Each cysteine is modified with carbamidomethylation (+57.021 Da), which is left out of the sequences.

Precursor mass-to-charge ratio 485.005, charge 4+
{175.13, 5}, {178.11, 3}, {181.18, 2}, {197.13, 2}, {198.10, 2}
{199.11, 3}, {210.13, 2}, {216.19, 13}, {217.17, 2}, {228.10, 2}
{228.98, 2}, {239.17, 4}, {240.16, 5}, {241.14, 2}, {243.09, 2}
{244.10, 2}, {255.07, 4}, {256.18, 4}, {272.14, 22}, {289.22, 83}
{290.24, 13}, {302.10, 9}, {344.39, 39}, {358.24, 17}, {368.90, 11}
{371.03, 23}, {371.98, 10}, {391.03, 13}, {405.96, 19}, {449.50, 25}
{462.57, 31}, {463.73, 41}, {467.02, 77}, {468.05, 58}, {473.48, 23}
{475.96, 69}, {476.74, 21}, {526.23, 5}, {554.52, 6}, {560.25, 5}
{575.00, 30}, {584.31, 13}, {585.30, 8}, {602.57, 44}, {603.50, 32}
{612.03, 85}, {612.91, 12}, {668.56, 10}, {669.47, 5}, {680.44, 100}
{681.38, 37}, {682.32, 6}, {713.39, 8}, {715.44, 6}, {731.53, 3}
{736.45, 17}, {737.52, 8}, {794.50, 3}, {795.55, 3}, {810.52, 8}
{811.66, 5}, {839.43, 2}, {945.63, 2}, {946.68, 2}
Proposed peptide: SQKEEIS(+27.99)DQKPIEHIK, moderate, 75%; alternatively SQKEEISDQK(+27.99)PIEHIK, very weak, 10%
Positional isomers that this scan does not fully resolve.
Protein: SWI/SNF complex subunit SWI3 (SWI3, P32591) | Measured neutral mass: 1935.991 Da
Annotation for the leading candidate: {"736.45": "y(6)", "368.90": "y(6)++", "554.52": "y(9)++", "612.03": "y(10)++", "668.56": "y(11)++", "575.00": "y(14)+++", "216.19": "b(2)", "344.39": "b(3)", "602.57": "b(5)", "302.10": "b(5)++", "715.44": "b(6)", "358.24": "b(6)++", "945.63": "b(8)", "584.31": "b(5)-H2O", "473.48": "b(4) or b(8)++", "737.52": "y(6) M+1"}

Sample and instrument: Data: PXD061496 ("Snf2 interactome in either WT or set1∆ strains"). This one is from Saccharomyces cerevisiae. Sample conditions: material: Snf2-GFP affinity purification; extract: GFP nanobody pull-down, in-gel trypsin digest. The protease here was trypsin. Which instrument? Orbitrap Fusion. MS2 resolution: low (0.5 m/z tolerance).